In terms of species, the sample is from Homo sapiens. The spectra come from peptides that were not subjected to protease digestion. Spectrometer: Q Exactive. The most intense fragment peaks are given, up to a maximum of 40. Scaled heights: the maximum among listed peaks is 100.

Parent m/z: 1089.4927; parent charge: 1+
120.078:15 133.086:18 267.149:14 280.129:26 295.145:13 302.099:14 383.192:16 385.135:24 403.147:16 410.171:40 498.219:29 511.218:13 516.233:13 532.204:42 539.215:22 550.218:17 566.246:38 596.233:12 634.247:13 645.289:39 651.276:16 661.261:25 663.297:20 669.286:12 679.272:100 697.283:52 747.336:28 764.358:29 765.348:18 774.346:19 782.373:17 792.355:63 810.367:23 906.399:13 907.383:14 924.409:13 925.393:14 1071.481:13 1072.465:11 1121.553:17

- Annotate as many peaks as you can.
  280.129 [y2] | 295.145 [b2] | 410.171 [b3] | 539.215 [b4] | 596.233 [b5] | 697.283 [b6] | 810.367 [b7] | 924.409 [b8] | 663.297 [y6-NH3] | 925.393 [y8-NH3] | 679.272 [b6-H2O] | 792.355 [b7-H2O] | 906.399 [b8-H2O] | 907.383 [b8-NH3] | 267.149 [a2] | 511.218 [a4] | 669.286 [a6] | 782.373 [a7] | 1071.481 [p-H2O] | 1072.465 [p-NH3] | 302.099 [int. DEG] | 403.147 [int. DEGT]

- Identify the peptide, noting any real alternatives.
  FFDEGTINF - confident, 99%

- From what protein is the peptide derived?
  PiggyBac transposable element-derived protein 2 (PGBD2, Q6P3X8), residues 148 to 156.

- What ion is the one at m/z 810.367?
  The peak at m/z 810.367 comes from b7, that is, the first 7 residues (FFDEGTI), charge 1+.

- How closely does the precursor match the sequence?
  A theoretical m/z of 1089.4888 puts the error at +3.6 ppm.

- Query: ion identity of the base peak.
  Peak at m/z 679.272, assigned b6-H2O: the first 6 residues (FFDEGT), charge 1+ after loss of water.